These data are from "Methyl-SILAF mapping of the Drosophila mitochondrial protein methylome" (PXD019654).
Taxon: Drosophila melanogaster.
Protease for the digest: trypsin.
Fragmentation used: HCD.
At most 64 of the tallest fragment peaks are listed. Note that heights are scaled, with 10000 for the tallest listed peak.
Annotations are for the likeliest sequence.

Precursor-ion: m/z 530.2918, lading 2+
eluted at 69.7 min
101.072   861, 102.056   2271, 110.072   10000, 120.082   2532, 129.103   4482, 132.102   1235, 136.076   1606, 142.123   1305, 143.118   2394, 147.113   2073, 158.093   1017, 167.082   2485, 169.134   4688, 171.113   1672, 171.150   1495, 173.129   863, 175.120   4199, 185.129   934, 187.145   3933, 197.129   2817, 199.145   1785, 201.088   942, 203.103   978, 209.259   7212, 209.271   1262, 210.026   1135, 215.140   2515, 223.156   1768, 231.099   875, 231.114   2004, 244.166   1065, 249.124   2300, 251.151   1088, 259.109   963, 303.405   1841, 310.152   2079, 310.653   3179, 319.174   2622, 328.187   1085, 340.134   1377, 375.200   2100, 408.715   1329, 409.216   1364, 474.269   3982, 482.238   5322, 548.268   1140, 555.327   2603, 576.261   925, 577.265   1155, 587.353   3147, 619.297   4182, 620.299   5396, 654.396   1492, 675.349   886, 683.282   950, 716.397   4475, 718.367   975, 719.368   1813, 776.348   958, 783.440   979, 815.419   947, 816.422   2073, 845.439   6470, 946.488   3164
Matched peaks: 175.120 y1 +R, 375.200 y3 +AE, 474.269 y4 +V, 587.353 y5 +I, 716.397 y6 +E, 845.439 y7 +E, 946.488 y8 +T, 215.140 b2 +LT, 158.093 y1-NH3, 197.129 b2-H2O, 187.145 a2, 102.056 immonium E
Assignment: LTEEIVAER
Confidence: 99%
Modifications: none | Elemental formula: C45H78N12O17 | Mass error: +7.8 ppm | Share of listed intensity explained: 27% | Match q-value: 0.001 | Cleavage: one end was not made by the enzyme